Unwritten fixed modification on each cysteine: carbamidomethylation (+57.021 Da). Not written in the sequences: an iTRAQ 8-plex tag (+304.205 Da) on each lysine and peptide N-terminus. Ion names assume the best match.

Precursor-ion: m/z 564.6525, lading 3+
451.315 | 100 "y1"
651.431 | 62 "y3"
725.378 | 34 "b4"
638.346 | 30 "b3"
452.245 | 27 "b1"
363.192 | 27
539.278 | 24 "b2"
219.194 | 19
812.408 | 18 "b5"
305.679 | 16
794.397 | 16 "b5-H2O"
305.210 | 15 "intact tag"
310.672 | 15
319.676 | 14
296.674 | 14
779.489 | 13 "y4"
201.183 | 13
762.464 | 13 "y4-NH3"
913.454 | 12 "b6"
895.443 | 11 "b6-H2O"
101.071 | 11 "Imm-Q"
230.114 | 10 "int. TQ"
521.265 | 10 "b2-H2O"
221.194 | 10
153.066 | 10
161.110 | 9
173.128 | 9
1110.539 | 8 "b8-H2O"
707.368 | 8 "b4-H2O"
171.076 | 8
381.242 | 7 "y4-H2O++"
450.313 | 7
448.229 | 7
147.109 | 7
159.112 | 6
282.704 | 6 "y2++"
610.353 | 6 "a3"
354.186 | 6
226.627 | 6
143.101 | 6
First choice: M[Oxidation]SVSSTQSLK (confidence 0.99)
Mods: oxidation on M1
Molecular formula: C57[13C]14H126N18[15N]2O24S
Mass error: -1.7 ppm
Explained intensity: 68%
Protein match: Cathepsin propeptide inhibitor domain-containing protein (PTTT1_LOCUS478, A0A8J9SWT6)
Protein positions: 241-250
Protein's organism: Phaeodactylum tricornutum
Measured neutral mass: 1690.936 Da

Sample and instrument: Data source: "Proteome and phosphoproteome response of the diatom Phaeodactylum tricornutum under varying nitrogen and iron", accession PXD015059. The sample material stems from Phaeodactylum tricornutum. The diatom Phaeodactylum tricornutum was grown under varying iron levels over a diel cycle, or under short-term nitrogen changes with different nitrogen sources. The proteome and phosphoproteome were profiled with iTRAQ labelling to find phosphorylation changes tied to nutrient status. The sample: material: cells. The digesting enzyme was trypsin. The instrument in this experiment was LTQ Orbitrap Velos.